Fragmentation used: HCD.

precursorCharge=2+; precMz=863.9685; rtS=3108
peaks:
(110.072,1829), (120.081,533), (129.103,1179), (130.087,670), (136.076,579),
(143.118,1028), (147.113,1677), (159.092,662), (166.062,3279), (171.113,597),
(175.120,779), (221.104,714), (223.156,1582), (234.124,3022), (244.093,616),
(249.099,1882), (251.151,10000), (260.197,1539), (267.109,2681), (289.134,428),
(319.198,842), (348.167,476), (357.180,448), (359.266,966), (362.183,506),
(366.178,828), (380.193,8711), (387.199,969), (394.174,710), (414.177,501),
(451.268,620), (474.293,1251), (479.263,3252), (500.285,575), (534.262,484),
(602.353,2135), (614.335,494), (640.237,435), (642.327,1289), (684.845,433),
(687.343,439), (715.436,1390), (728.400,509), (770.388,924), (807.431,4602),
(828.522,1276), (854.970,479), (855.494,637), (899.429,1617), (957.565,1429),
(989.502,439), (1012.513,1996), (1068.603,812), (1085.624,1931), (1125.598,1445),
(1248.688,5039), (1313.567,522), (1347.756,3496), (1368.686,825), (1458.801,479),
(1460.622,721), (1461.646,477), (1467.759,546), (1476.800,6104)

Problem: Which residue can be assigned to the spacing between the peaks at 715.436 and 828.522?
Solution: The separation is 113.086, consistent with leucine or isoleucine (L/I) at residue mass 113.084.

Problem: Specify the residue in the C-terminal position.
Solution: K = lysine.

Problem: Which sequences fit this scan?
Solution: IHEVYQELIQDVLK, probability 0.99

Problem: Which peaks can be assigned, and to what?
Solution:
110.07,Imm-H
129.10,y1-H2O
130.09,y1-NH3
136.08,Imm-Y
147.11,y1
223.16,a2
244.09,internal QD
249.10,internal HE-H2O
251.15,b2
260.20,y2
267.11,internal HE
348.17,internal HEV-H2O
357.18,internal IQD
359.27,y3
362.18,b3-H2O
366.18,internal HEV
380.19,b3
451.27,a4
474.29,y4
479.26,b4
602.35,y5
614.34,a5
642.33,b5
684.85,b11++
715.44,y6
770.39,b6
807.43,y13++
828.52,y7
854.97,precursor-H2O++
899.43,b7
957.57,y8
1012.51,b8
1068.60,y9-NH3
1085.62,y9
1125.60,b9
1248.69,y10
1347.76,y11
1368.69,b11
1458.80,y12-H2O
1467.76,b12
1476.80,y12

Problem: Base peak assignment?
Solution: At m/z 251.151 the ion is b2, which denotes the first 2 residues (IH), charge 1+.

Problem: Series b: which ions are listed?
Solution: b2, b3, b4, b5, b6, b7, b8, b9, b11 and b12.